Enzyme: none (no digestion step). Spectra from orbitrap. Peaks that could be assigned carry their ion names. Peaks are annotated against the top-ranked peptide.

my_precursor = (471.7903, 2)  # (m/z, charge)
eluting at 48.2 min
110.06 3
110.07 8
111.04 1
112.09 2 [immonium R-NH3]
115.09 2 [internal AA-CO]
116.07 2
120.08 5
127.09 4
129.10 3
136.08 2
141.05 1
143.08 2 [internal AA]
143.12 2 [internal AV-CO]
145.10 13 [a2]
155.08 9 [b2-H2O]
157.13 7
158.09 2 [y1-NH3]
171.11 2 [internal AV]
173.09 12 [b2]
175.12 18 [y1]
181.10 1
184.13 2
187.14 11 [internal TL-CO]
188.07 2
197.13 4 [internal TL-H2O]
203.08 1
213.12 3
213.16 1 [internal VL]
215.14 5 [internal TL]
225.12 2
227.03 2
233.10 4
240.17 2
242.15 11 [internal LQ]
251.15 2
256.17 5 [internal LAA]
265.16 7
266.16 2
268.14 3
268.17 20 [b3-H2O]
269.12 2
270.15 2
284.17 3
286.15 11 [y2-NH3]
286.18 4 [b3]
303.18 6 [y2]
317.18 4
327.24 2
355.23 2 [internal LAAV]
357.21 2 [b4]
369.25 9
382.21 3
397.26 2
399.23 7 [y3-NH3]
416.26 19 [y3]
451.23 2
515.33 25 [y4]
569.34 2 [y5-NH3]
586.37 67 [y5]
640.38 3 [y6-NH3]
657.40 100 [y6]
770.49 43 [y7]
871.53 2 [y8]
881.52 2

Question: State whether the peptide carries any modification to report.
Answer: No reportable modification.

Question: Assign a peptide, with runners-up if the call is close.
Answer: ATLAAVLQR (prob. 99%)

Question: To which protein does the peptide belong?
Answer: Hexokinase-2 (HK2, P52789), residues 388 to 396.

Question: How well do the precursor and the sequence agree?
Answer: The error is +0.2 ppm, given a calculated m/z of 471.7902.